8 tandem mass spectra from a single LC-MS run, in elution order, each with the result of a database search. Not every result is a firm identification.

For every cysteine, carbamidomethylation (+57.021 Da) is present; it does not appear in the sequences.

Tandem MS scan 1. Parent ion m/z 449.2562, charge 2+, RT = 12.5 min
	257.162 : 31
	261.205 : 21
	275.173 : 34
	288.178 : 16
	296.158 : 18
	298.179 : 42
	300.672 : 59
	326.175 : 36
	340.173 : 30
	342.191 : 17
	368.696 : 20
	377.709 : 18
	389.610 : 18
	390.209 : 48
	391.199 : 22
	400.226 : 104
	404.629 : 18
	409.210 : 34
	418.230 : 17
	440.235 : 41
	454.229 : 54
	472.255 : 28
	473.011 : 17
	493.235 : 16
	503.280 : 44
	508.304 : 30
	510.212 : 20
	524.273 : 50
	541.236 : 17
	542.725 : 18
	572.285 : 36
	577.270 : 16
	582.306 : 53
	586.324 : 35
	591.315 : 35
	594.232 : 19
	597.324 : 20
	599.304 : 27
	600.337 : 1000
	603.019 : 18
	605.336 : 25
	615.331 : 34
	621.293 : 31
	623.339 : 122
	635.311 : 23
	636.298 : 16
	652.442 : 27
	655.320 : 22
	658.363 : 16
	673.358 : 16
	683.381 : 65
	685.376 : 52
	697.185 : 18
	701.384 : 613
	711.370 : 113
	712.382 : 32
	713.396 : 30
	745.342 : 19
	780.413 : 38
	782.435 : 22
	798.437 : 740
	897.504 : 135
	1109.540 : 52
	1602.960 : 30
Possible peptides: {"VPTPLDQK": "99%"}
PTMs: none | Elemental formula: C40H68N10O13 | Mass error: +1.2 ppm
Assigned peaks:
257.162  y2-H2O
275.173  y2
298.179  b3
300.672  y5²⁺
342.191  y6-H2O²⁺
454.229  int. PLDQ
503.280  y4
508.304  b5
524.273  int. PTPLD
600.337  y5
605.336  b6-H2O
623.339  b6
683.381  y6-H2O
701.384  y6
780.413  y7-H2O
798.437  y7
897.504  precursor

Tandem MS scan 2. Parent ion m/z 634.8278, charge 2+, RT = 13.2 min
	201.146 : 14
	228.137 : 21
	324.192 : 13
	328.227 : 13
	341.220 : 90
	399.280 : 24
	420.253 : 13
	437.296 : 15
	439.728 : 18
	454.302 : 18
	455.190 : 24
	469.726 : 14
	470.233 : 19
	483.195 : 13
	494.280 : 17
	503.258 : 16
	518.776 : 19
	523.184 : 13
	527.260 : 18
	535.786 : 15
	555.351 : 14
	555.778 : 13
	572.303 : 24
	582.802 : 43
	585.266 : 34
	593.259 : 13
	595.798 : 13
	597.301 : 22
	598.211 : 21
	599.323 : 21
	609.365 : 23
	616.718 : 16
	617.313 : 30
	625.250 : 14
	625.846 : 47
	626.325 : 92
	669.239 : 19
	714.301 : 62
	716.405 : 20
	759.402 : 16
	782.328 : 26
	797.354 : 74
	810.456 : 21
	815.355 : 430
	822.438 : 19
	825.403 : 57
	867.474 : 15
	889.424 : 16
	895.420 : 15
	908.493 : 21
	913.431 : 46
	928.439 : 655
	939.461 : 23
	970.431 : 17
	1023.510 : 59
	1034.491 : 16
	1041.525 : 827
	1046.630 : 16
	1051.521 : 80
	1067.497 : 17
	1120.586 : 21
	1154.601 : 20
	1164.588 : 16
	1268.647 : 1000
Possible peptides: {"NILLTEDHDAK": "99%"}
PTMs: none | Elemental formula: C54H89N15O20 | Mass error: +0.2 ppm
Assigned peaks:
228.137  b2
324.192  b3-NH3
341.220  b3
454.302  b4
470.233  y4
555.351  b5
585.266  y5
626.325  precursor-NH3²⁺
714.301  y6
797.354  y7-H2O
815.355  y7
928.439  y8
1023.510  y9-H2O
1034.491  b9-NH3
1041.525  y9
1051.521  b9
1154.601  y10
1268.647  precursor

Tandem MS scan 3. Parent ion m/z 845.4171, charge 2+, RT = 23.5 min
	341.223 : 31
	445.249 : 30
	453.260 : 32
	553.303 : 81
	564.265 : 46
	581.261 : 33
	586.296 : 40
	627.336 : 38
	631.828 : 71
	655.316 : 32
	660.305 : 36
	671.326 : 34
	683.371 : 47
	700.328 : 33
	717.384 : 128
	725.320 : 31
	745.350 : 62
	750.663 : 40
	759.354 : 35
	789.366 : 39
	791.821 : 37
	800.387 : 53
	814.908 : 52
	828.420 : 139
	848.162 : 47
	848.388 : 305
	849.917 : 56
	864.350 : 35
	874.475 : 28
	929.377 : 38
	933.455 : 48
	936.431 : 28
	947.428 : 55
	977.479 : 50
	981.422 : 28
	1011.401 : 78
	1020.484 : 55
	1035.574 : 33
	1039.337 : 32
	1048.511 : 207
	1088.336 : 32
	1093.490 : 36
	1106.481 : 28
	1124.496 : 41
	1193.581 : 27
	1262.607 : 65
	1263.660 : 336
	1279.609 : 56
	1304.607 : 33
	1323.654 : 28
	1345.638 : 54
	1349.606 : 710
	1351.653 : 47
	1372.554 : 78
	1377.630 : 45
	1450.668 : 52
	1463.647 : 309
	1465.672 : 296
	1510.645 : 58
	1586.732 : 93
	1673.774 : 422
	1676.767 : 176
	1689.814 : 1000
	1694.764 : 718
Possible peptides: {"LINPQLM(+15.99)M(+15.99)MGQEPR": "50%", "LINPQLM(+15.99)MM(+15.99)GQEPR": "25%", "LINPQLMM(+15.99)M(+15.99)GQEPR": "10%"}
The peaks do not settle the modification site.
Source protein: 26S proteasome non-ATPase regulatory subunit 14 (AM587_10011517, W2HIH3)
Assigned peaks, taking the likeliest candidate:
341.223  b3
586.296  y5
1011.401  y8
1106.481  y9-H2O
1124.496  y9
1349.606  y11
1463.647  y12
1689.814  precursor

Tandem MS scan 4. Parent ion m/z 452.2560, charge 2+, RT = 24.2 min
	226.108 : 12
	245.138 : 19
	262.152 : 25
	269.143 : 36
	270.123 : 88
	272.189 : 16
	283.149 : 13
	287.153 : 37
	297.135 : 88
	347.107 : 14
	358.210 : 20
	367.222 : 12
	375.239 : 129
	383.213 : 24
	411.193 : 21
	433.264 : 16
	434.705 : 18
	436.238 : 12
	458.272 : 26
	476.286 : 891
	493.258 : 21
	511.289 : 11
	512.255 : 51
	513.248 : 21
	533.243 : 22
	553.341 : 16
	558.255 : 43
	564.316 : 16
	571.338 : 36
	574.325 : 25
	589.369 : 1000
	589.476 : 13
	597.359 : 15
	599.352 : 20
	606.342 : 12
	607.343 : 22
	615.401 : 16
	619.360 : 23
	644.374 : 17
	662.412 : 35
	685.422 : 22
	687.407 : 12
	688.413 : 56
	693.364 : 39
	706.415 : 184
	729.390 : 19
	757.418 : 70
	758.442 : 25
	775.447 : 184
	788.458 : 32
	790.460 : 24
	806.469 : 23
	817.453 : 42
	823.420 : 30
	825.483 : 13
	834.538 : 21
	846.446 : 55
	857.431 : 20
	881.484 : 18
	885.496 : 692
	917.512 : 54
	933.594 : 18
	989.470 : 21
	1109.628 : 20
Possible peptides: {"QWITLSR": "99%"}
PTMs: none | Elemental formula: C41H66N12O11 | Mass error: +0.1 ppm
Assigned peaks:
262.152  y2
287.153  a2
297.135  b2-H2O
358.210  y3-NH3
375.239  y3
458.272  y4-H2O
476.286  y4
512.255  b4-NH3
589.369  y5
729.390  b6
775.447  y6

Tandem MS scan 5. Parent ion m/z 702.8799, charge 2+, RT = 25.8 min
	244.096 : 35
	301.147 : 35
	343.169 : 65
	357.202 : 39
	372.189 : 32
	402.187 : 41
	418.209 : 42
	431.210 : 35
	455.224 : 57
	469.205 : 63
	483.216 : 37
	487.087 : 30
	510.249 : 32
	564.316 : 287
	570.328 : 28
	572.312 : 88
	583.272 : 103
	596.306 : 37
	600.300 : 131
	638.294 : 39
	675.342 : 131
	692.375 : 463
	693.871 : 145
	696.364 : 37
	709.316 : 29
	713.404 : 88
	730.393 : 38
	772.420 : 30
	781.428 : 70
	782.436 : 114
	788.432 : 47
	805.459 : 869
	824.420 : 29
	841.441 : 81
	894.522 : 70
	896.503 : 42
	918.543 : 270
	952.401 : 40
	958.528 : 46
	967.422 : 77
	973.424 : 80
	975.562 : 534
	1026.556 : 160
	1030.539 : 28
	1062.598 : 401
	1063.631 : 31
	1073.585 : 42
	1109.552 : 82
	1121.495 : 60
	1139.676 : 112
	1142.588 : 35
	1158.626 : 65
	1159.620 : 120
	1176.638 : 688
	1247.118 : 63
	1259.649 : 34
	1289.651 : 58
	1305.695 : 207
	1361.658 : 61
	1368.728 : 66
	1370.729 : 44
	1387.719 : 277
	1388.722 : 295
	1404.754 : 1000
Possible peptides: {"VENSGILQGNFVK": "99%"}
PTMs: none | Elemental formula: C62H101N17O20 | Mass error: +3.1 ppm
Assigned peaks:
372.189  int. NSGI
418.209  int. GNFV
469.205  b5-H2O
564.316  y5
583.272  b6-NH3
600.300  b6
675.342  y6-NH3
692.375  y6
693.871  precursor-H2O²⁺
696.364  b7-NH3
788.432  y7-NH3
805.459  y7
824.420  b8-NH3
841.441  b8
918.543  y8
975.562  y9
1062.598  y10
1158.626  y11-H2O
1159.620  y11-NH3
1176.638  y11
1305.695  y12
1404.754  precursor

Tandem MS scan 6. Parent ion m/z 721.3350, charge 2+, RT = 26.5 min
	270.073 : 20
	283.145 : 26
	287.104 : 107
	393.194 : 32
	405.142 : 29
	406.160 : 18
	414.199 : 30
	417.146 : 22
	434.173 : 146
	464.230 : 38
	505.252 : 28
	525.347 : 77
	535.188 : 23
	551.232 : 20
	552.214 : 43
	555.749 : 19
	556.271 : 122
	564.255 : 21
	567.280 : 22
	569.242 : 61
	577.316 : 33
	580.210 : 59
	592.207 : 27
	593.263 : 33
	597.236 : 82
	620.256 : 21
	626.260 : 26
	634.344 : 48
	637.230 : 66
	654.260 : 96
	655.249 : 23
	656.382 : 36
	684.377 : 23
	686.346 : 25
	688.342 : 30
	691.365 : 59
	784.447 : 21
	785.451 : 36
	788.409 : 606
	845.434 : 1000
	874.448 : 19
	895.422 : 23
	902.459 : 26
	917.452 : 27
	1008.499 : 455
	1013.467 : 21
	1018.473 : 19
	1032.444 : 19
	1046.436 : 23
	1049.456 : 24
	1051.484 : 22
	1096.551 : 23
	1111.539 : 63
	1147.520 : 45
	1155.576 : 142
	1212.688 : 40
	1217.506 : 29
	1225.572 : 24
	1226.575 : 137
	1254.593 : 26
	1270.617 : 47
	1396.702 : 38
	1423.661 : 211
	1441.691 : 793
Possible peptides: {"NGDFYGPGGIASMR": "99%"}
PTMs: none | Elemental formula: C62H92N18O20S | Mass error: +6.8 ppm
Assigned peaks:
270.073  b3-NH3
287.104  b3
393.194  y3
417.146  b4-NH3
434.173  b4
464.230  y4
569.242  a5
577.316  y5
580.210  b5-NH3
597.236  b5
626.260  a6
634.344  y6
637.230  b6-NH3
654.260  b6
691.365  y7
788.409  y8
845.434  y9
1008.499  y10
1032.444  b11-NH3
1049.456  b11
1155.576  y11
1270.617  y12

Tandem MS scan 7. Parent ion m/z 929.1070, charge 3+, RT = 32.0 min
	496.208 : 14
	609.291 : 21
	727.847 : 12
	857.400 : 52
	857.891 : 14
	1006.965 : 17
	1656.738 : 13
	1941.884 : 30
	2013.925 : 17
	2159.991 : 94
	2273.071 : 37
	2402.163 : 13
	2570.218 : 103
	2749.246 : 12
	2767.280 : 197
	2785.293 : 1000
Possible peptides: {"QSPAEIFADLGSDPVNGM(+15.99)TQHDVQGR": "90%"}
PTMs: oxidation on M18 | Elemental formula: C116H181N35O43S | Mass error: +7.8 ppm
Assigned peaks:
496.208  b5-NH3
609.291  b6-NH3
727.847  y13²⁺
857.400  y16²⁺
1006.965  y19²⁺
1656.738  y15
1941.884  y18
2159.991  y20
2273.071  y21
2570.218  y24
2785.293  precursor

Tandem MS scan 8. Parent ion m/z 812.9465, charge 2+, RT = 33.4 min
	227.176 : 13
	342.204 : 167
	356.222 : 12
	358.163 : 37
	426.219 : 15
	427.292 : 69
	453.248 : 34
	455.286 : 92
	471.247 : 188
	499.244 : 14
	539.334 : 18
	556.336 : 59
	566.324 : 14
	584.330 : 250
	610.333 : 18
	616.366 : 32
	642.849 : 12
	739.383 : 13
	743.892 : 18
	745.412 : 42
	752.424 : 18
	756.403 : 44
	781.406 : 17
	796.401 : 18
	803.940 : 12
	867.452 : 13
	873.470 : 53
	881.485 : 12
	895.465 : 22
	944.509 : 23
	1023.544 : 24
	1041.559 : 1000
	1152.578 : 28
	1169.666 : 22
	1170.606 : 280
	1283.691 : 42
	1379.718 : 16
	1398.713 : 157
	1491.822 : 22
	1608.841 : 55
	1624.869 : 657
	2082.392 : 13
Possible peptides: {"LLDIEPAQEALEGVK": "99%"}
PTMs: none | Elemental formula: C72H121N17O25 | Mass error: +4.0 ppm | Source protein: malate dehydrogenase (AM587_10007696, W2NFM1)
Assigned peaks:
227.176  b2
342.204  b3
358.163  int. DIE
427.292  a4
455.286  b4
471.247  int. LDIE
556.336  a5
566.324  b5-H2O
584.330  b5
616.366  y6
745.412  y7
752.424  b7
756.403  y14²⁺
803.940  precursor-H2O²⁺
873.470  y8
944.509  y9
1023.544  y10-H2O
1041.559  y10
1170.606  y11
1283.691  y12
1379.718  b13
1398.713  y13

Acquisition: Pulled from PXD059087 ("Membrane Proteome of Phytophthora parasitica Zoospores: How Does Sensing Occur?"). Taxon: Phytophthora nicotianae. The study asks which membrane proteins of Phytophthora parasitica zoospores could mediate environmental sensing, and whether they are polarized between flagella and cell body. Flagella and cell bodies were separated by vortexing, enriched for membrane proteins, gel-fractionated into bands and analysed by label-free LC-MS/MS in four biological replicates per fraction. Sample conditions: material: zoospore flagella membrane fraction; time: zoospore stage; medium: V8 liquid medium, then 2% water agar for 7 days, zoospores released in water; extract: membrane-enriched (Mem-PER), SDS-PAGE gel band in-gel tryptic digest. Digestion of the proteins employed trypsin. The instrument used was timsTOF Pro.